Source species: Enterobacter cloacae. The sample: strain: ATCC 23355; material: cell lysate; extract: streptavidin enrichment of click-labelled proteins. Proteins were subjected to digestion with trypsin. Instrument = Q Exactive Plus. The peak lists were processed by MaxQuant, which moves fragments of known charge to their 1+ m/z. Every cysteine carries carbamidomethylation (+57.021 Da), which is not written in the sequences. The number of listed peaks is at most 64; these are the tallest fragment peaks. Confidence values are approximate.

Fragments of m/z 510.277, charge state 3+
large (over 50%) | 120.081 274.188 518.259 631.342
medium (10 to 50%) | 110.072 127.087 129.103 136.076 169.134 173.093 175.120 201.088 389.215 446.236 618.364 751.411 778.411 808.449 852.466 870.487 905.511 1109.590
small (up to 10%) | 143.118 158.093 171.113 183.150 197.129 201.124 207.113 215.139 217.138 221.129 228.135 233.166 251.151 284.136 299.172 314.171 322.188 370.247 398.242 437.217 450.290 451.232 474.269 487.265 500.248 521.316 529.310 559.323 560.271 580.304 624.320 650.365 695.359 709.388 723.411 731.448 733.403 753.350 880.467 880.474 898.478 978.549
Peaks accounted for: 110.072 = imm(H); 120.081 = imm(F); 158.093 = y1-NH3; 173.093 = AE-CO internal; 175.120 = y1; 201.088 = AE internal; 251.151 = HI internal; 274.188 = y2; 314.171 = IAE internal; 322.188 = HIA internal; 389.215 = y3; 451.232 = HIAE internal; 500.248 = y4-H2O; 518.259 = y4; 521.316 = b5; 631.342 = y5; 650.365 = b6; 723.411 = a7; 733.403 = b7-H2O; 751.411 = b7; 778.411 = y6; 870.487 = a8; 880.467 = b8-H2O; 898.478 = b8
Leading candidate: AKHIAETFLEDVR (0.98)
PTMs: none
Formula: C68H109N19O21